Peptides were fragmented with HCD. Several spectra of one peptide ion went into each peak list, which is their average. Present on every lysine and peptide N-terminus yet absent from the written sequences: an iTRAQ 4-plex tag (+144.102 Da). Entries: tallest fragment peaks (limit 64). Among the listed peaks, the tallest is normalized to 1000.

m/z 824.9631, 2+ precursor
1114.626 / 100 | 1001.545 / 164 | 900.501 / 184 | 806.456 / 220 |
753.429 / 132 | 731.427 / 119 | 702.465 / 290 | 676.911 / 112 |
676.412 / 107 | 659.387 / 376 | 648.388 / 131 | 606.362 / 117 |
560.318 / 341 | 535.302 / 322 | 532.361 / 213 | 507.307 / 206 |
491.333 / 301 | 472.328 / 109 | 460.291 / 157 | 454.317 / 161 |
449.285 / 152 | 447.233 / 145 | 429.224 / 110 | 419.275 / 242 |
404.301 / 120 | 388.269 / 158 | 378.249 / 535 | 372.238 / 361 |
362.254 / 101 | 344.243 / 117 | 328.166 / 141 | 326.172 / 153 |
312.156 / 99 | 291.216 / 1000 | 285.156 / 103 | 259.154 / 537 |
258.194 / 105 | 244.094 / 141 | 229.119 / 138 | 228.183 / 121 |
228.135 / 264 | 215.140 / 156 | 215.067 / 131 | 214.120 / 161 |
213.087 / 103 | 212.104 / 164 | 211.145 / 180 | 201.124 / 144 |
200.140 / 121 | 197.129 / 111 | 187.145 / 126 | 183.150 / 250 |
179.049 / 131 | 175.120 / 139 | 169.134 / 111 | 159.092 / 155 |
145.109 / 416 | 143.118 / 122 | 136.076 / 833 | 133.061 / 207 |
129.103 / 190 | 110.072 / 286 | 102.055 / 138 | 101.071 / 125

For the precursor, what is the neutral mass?
First m/z − 1.00728, then × 2: 1647.912 Da.

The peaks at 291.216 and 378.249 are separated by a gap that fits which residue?
The interval measures 87.033 and matches serine (S), residue mass 87.032.

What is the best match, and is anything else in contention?
#1 NIYLTFFDISK [firm]

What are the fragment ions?
immonium Y	136.076
intact tag	145.109
b1	259.154
y1	291.216
a2	344.243
b2	372.238
y2	378.249
y3	491.333
a3	507.307
b3	535.302
y4	606.362
b4	648.388
b5-H2O	731.427
y5	753.429
y6	900.501
y7	1001.545
y8	1114.626

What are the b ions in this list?
b1, b2, b3 and b4.

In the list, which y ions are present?
y1, y2, y3, y4, y5, y6, y7 and y8.

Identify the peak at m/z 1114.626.
m/z 1114.626 is y8: the last 8 residues (LTFFDISK), charge 1+.